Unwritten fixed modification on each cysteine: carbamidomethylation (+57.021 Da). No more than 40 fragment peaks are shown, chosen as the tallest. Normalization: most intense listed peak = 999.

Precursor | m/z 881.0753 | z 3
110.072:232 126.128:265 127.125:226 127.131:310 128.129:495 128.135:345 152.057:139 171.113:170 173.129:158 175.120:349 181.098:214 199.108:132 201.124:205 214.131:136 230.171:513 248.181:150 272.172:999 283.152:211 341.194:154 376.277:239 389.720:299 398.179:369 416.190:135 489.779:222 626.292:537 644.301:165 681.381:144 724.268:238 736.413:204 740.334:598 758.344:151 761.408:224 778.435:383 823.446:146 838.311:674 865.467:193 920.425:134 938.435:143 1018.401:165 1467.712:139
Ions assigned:
| m/z | ion |
|---|---|
| 175.120 | y1 |
| 272.172 | y2 |
| 214.131 | b2 |
| 724.268 | b6 |
| 838.311 | b7 |
| 341.194 | y3-98 |
| 681.381 | y6-98 |
| 778.435 | y7-98 |
| 389.720 | y7-98^2 |
| 865.467 | y8-98 |
| 489.779 | y9-98^2 |
| 283.152 | b3-98 |
| 398.179 | b4-98 |
| 626.292 | b6-98 |
| 740.334 | b7-98 |
| 938.435 | b9-98 |
| 1018.401 | b9-18 |
| 1467.712 | b14-98 |
| 171.113 | int. PT-28 |
| 173.129 | int. TV-28 |
| 181.098 | int. PT-18 |
| 199.108 | int. PT |
| 201.124 | int. TV |
Hits:
* RGS[+79.9663]DIDNPTLTVTDISPPSRS[+79.9663]PR 0.95
Elemental formula: C103H175N33O44P2
Error: +3.6 ppm
Bonds covered: 5 of 22
From protein: Mitogen-activated protein kinase kinase kinase 2 (Map3k2, Q61083)
Protein positions: 329-351
Neutral mass: 2640.204 Da

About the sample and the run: The biological material was derived from Mus musculus. Conditions of this sample: strain: C57BL/6J; material: pancreatic islets.